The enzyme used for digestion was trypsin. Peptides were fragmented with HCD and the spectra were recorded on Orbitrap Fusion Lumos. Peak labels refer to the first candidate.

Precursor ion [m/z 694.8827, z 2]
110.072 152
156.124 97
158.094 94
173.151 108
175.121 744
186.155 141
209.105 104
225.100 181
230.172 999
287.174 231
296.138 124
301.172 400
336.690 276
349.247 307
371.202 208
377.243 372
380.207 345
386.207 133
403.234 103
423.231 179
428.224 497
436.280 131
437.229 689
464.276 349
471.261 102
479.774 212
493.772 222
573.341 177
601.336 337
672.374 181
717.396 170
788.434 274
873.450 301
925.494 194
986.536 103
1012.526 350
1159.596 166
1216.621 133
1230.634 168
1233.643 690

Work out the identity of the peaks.
175.121 y1 +R, 403.234 y3 +VE, 717.396 y6 +SNI, 788.434 y7 +A, 925.494 y8 +H, 1012.526 y9 +S, 377.243 b1 +[TMT6plex]-F, 464.276 b2 +S, 601.336 b3 +H, 672.374 b4 +A, 380.207 b5(2+) +S, 873.450 b6 +N, 437.229 b6(2+), 986.536 b7 +I, 493.772 b7(2+), 158.094 y1-17, 386.207 y3-17, 371.202 b5-18(2+), 428.224 b6-18(2+), 349.247 a1, 436.280 a2, 573.341 a3, 209.105 internal HA, 225.100 internal SH, 296.138 internal SHA, 110.072 H immonium, 230.172 whole tag

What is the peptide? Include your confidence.
[TMT6plex]-FSHASNIVER [very high]

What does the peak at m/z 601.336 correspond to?
That peak, m/z 601.336, is b3: the first 3 residues (FSH), charge 1+.

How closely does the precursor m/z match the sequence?
Error +7.0 ppm vs. calculated m/z 694.8778.